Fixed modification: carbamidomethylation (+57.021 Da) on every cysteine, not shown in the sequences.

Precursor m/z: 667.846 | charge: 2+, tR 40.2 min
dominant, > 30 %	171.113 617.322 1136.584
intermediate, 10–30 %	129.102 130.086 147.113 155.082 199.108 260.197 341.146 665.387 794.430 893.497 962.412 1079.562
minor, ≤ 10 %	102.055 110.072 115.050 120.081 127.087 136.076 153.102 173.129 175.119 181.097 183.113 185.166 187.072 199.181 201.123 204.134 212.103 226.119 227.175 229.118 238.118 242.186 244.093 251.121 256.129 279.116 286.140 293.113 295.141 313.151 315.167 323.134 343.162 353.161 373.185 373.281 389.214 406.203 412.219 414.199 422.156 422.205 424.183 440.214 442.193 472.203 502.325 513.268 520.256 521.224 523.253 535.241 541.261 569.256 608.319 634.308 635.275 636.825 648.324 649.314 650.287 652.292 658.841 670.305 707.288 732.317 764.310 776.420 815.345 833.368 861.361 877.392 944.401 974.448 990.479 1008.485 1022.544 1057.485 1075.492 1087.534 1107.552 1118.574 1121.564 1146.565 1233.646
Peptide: TPGGEVEYEILK
Confidence: firm, 99%
Modifications: none; Theoretical neutral mass: 1333.6765 Da; Explained intensity: 87%; Bonds covered: 11 of 11; Source protein: Transcription elongation factor GreA (greA, A0A6L9JKE7); Residues: 143-154; Organism: Photorhabdus laumondii; Precursor neutral mass: 1333.677 Da; Order not fixed by the main ion series: none
Peak assignments: y1+ +K 147.11 | y2+ +L 260.20 | y3+ +I 373.28 | y4+ +E 502.33 | y5+ +Y 665.39 | y6+ +E 794.43 | y7+ +V 893.50 | y8+ +E 1022.54 | y9+ +G 1079.56 | y10+ +G 1136.58 | y11+ +P 1233.65 | y11++ 617.32 | b2+ +TP 199.11 | b3+ +G 256.13 | b4+ +G 313.15 | b5+ +E 442.19 | b6+ +V 541.26 | b7+ +E 670.31 | b8+ +Y 833.37 | b9+ +E 962.41 | b10+ +I 1075.49 | y1-H2O+ 129.10 | y1-NH3+ 130.09 | y2-H2O+ 242.19 | y6-H2O+ 776.42 | y10-H2O+ 1118.57 | y11-H2O++ 608.32 | b2-H2O+ 181.10 | b3-H2O+ 238.12 | b4-H2O+ 295.14 | b5-H2O+ 424.18 | b6-H2O+ 523.25 | b7-H2O+ 652.29 | b9-H2O+ 944.40 | b10-H2O+ 1057.49 | a2+ 171.11 | a5+ 414.20 | a6+ 513.27 | precursor-H2O++ 658.84 | internal-GG 115.05 | internal-PG-CO 127.09 | internal-PG 155.08 | internal-GE 187.07 | internal-IL-CO 199.18 | internal-EV-CO 201.12 | internal-PGG 212.10 | internal-IL 227.18 | internal-EV 229.12 | internal-GGE 244.09 | internal-GEV 286.14 | internal-EY 293.11 | internal-PGGE 341.15 | internal-GGEV 343.16 | internal-YEI 406.20 | internal-EYE 422.16 | internal-PGGEV 440.21 | internal-EVEY 521.22 | internal-EYEI 535.24 | internal-PGGEVE 569.26 | immonium E 102.06 | immonium Y 136.08

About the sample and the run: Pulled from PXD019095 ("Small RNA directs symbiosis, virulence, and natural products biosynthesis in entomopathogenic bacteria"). Sample origin: Photorhabdus laumondii. The study examines how the Hfq-dependent small RNA ArcZ controls specialized metabolite production in entomopathogenic bacteria by base-pairing with the mRNA of the repressor HexA. Label-free proteomics of bacterial cell pellets was used alongside transcriptomics to describe the regulon. Digestion was done with trypsin. The peptides were measured on Q Exactive.